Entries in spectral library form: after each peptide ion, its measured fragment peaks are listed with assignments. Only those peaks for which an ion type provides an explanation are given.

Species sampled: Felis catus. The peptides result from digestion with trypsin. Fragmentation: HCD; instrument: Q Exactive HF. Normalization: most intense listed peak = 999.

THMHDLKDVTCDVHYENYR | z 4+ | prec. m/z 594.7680
173.128	28	int VT-28
175.119	122	y1
187.107	242	int DV-28
201.122	59	int VT
211.119	35	a2
215.101	79	int DV
221.102	59	b2-18
237.134	170	int VH
239.113	471	b2
241.112	29	int HM-28
242.185	28	int LK
244.129	27	int KD
253.093	113	int HD
269.106	254	int HM
273.133	58	int HY-28
301.128	35	int HY
311.622	84	b5^2+
320.090	152	int TCD
338.180	33	y2
366.174	29	int HDL
370.154	265	b3
384.133	248	int MHD
419.161	31	int DVTC
441.198	318	y6^2+
452.224	182	y3
489.723	28	b8^2+
490.736	151	y7^2+
497.215	58	int MHDL
507.210	31	b4
581.266	323	y4
599.751	56	y9^2+
622.238	293	b5
650.270	131	y10^2+
699.801	62	y11^2+
735.320	67	b6
744.329	999	y5
757.324	33	y12^2+
757.822	34	y12^2+ M+1
863.433	27	b7
881.388	428	y6
980.450	104	y7
1095.482	71	y8
1198.480	95	y9
1299.543	125	y10
Reliability: confident, 99%

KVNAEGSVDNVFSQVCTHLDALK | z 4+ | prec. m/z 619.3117
187.107	246	int SV
216.097	939	int SQ
230.077	967	int DN
260.197	176	y2
325.185	183	b3-17
329.145	161	int VDN
413.254	161	b4
446.260	362	y4
542.297	185	b5
559.353	201	y5
581.297	214	b6-18
607.806	158	y11^2+
668.333	578	b7-18
669.311	209	b7-17
681.346	219	y12^2+
686.344	999	b7
696.404	327	y6
779.373	168	b15-17^2+
785.414	214	b8
797.452	307	y7
999.523	915	y9
1014.482	968	b10
1214.607	229	y11
Reliability: confident, 99%

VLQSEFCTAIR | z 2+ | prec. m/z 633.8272
101.071	365	imm Q
102.055	90	imm E
120.081	577	imm F
175.119	467	y1
185.165	593	a2
213.159	275	b2
216.097	79	int QS
242.148	102	int LQ
518.746	284	y9-18^2+
563.295	276	y5
710.364	435	y6
839.409	130	y7
926.440	999	y8
1037.469	140	y9-17
1054.491	486	y9
Reliability: confident, 99%

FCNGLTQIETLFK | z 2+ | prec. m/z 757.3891
120.081	999	imm F
129.102	102	y1-18
130.086	81	y1-17
143.117	19	int GL-28
144.076	20	int NG-28
147.113	160	y1
171.112	23	int GL
172.071	123	int NG
215.138	59	int LT
218.058	44	int CN
223.089	281	a2
230.113	167	int TQ
242.149	20	int QI
243.133	23	int IE
251.084	174	b2
275.079	144	int CNG
276.170	53	y2-18
285.154	104	int NGL
294.180	264	y2
325.186	24	int LTQ-18
326.171	106	int IET-18
343.196	51	int LTQ
344.180	75	int IET
365.126	24	b3
371.188	23	int QIE
388.162	22	int CNGL
405.125	19	b4-17
407.264	105	y3
422.148	153	b4
508.310	212	y4
518.202	19	b5-17
619.341	57	y5-18
637.355	174	y5
750.436	148	y6
860.485	20	y7-18
861.466	54	y7-17
878.489	77	y7
979.544	302	y8
1092.624	46	y9
1149.648	72	y10
Reliability: confident, 99%